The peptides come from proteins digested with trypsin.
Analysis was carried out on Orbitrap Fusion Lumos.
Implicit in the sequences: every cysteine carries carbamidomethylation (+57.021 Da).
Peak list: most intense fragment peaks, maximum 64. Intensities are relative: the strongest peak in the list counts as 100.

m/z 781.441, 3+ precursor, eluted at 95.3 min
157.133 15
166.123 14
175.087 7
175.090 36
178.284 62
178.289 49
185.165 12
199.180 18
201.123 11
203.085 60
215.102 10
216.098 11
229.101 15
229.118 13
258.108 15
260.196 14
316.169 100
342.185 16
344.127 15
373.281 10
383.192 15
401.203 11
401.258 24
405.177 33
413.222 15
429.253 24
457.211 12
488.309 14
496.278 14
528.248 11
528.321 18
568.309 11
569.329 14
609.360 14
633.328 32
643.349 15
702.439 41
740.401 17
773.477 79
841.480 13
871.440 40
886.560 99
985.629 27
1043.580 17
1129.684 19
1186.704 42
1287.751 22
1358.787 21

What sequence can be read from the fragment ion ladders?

For precursor m/z 781.441 and charge 3+: neutral mass 2341.301 Da.

Beginning at water plus a proton (19.018), read the y ions from the C-terminus:
y2 260.196: +241.178 = a mass that would fit K + L/I
y3 373.281: +113.085 = L/I
y4 488.309: +115.028 = D
y6 702.439: +214.130 = a mass that would fit L/I + T
y7 773.477: +71.038 = A
y8 886.560: +113.083 = L/I
y9 985.629: +99.069 = V
y11 1129.684: +144.055 = a mass that would fit G + S
y12 1186.704: +57.020 = G
y13 1287.751: +101.047 = T
y14 1358.787: +71.036 = A
Delta mass, final y ion to intact peptide (MH+): 983.52 = a gap, left open

b series from the N-terminal end, starting value H+ (1.007):
b2 203.085: +202.078 = a mass that would fit A + M, or D + S, or T + T
b3 316.169: +113.084 = L/I
b4 429.253: +113.084 = L/I
b5 528.321: +99.068 = V
b6 643.349: +115.028 = D
b7 740.401: +97.052 = P
b8 871.440: +131.039 = M

From b 871.440, y 1358.787 and the neutral mass: 113.09 = L/I

These singly charged ions give only part of the sequence: [gap 202.078]LLVDPMLATG[gap 144.055]VLA[gap 214.130]DL[gap 241.178]. L = Leu or Ile.

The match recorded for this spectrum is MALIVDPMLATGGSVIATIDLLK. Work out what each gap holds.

Gap 202.078 -> MA (202.078)
Gap 144.055 -> GS (144.053)
Gap 214.130 -> TI (214.132)
Gap 241.178 -> LK (241.179)
The whole peptide comes to 2341.300 Da, against 2341.301 measured.

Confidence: confident, 99%
Annotation: {"175.090": "a2", "201.123": "int(ID-CO)", "203.085": "b2", "215.102": "int(VD)", "216.098": "int(TGG)", "229.101": "int(PM)", "229.118": "int(ID)", "260.196": "y2", "316.169": "b3", "342.185": "int(PML)", "344.127": "int(DPM)", "373.281": "y3", "401.203": "int(ATID)", "401.258": "a4", "413.222": "int(PMLA)", "429.253": "b4", "457.211": "int(DPML)", "488.309": "y4", "528.321": "b5", "643.349": "b6", "702.439": "y6", "740.401": "b7", "773.477": "y7", "841.480": "y17-H2O++", "871.440": "b8", "886.560": "y8", "985.629": "y9", "1129.684": "y11", "1186.704": "y12", "1287.751": "y13", "1358.787": "y14"}